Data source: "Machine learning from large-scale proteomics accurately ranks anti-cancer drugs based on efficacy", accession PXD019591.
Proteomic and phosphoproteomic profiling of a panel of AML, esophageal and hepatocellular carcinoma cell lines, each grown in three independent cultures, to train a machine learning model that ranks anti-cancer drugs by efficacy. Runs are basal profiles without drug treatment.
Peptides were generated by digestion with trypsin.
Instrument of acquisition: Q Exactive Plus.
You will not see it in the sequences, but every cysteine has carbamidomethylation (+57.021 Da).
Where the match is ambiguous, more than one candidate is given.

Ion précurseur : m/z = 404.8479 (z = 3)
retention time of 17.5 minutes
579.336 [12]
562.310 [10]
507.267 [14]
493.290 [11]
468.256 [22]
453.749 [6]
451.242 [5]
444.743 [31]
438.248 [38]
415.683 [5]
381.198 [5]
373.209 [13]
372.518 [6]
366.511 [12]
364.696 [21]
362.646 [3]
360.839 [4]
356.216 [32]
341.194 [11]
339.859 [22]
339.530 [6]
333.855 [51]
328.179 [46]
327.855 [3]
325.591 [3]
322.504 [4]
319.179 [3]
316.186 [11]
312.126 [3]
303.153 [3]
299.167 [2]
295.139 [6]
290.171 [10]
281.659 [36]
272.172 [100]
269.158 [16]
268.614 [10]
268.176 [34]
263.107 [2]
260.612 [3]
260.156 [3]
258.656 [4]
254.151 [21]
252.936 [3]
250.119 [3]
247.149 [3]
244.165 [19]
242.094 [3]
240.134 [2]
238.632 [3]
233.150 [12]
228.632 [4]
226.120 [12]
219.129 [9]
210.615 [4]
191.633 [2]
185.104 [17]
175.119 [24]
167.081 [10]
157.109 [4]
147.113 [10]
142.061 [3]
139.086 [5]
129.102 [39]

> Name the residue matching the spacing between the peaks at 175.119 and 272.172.
The separation is 97.053, consistent with proline (P) at residue mass 97.053.

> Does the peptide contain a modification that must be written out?
Yes, it has phosphorylation on S5 and phosphorylation on S7.

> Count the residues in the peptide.
It has 9 residues.

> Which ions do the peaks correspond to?
  175.119 y1+
  272.172 y2+
  268.614 y4++
  191.633 b3++
  157.109 y1-H2O+
  341.194 y3-H3PO4+
  438.248 y4-H3PO4+
  415.683 y7-H3PO4++
  268.176 b2-NH3+
  493.290 b4-NH3+
  247.149 b4-NH3++
  579.336 b5-H3PO4+
  290.171 b5-H3PO4++

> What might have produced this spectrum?
KRPQS(+79.97)PS(+79.97)PR, 0.99